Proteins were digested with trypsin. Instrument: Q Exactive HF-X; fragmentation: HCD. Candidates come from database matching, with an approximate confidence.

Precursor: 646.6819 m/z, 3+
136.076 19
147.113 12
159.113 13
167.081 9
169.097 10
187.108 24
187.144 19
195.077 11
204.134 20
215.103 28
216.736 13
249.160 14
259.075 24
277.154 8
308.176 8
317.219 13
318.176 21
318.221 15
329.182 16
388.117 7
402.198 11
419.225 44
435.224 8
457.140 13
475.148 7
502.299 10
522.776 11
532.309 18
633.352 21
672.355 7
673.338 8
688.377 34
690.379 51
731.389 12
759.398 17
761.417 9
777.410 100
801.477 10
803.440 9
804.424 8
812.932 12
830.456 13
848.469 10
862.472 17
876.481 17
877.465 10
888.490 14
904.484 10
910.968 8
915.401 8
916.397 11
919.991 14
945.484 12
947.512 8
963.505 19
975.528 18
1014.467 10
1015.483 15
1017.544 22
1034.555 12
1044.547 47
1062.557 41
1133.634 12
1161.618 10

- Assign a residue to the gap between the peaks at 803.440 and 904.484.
  It works out to 101.044, which fits threonine (T) (residue mass 101.048).

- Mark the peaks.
  136.076 = imm(Y); 147.113 = y1; 187.108 = a2; 204.134 = y2; 215.103 = b2; 308.176 = y6-H2O^2; 318.176 = y3; 329.182 = int(ITN); 402.198 = y4-NH3; 419.225 = y4; 522.776 = b10-H2O^2; 532.309 = y5; 633.352 = y6; 690.379 = y7; 759.398 = y8-H2O; 777.410 = y8; 803.440 = b7; 804.424 = y16-NH3^2; 812.932 = y16^2; 862.472 = y17^2; 876.481 = y9; 904.484 = b8; 910.968 = y18-H2O^2; 919.991 = y18^2; 963.505 = y10; 975.528 = b9; 1034.555 = y11; 1044.547 = b10-H2O; 1062.557 = b10; 1133.634 = a11; 1161.618 = b11

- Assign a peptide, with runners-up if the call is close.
  VDVYRLGTASVSGTITNGK (99%)

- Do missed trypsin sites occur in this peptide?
  1 in total, after R5.

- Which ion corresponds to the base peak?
  The signal at m/z 777.410 is annotated y8: the last 8 residues (SGTITNGK), charge 1+.

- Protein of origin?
  p21-activated protein kinase-interacting protein 1 (Pak1ip1, Q9DCE5), residues 187 to 205.

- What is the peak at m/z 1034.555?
  The peak at m/z 1034.555 is y11: the last 11 residues (ASVSGTITNGK), charge 1+.